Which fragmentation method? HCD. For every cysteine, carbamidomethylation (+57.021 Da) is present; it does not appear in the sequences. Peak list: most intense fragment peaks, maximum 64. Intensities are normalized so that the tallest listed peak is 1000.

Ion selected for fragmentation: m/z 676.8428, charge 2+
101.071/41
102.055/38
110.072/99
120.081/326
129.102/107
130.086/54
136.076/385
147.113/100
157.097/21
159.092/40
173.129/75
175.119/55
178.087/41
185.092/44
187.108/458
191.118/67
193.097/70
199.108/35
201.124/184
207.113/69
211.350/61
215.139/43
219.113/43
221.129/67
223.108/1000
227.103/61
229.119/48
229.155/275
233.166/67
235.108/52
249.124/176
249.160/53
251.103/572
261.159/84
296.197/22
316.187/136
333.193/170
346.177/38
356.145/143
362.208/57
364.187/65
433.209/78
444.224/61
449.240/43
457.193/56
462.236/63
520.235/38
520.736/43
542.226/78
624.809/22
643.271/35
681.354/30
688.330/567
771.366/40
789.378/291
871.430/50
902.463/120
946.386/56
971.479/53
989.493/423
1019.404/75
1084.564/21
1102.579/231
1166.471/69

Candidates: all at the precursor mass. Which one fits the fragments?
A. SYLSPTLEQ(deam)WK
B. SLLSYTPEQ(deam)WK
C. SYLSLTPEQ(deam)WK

Option C, SYLSLTPEQ(deam)WK. A count of matched b and y ions gives 8 for A, 7 for B and 10 for C.

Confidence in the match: firm, 99%
Assigned peaks: 102.055: imm(E) | 129.102: y1-H2O | 130.086: y1-NH3 | 136.076: imm(Y) | 147.113: y1 | 159.092: imm(W) | 173.129: int(LS-CO) | 199.108: int(TP) | 201.124: int(LS) | 215.139: int(LT) | 223.108: a2 | 227.103: int(PE) | 251.103: b2 | 333.193: y2 | 346.177: b3-H2O | 356.145: int(PEQ(deam)) | 364.187: b3 | 433.209: b4-H2O | 444.224: y3-H2O | 457.193: int(TPEQ(deam)) | 462.236: y3 | 542.226: int(PEQ(deam)W) | 624.809: y10-NH3²⁺ | 688.330: y5 | 771.366: y6-H2O | 789.378: y6 | 902.463: y7 | 971.479: y8-H2O | 989.493: y8 | 1084.564: y9-H2O | 1102.579: y9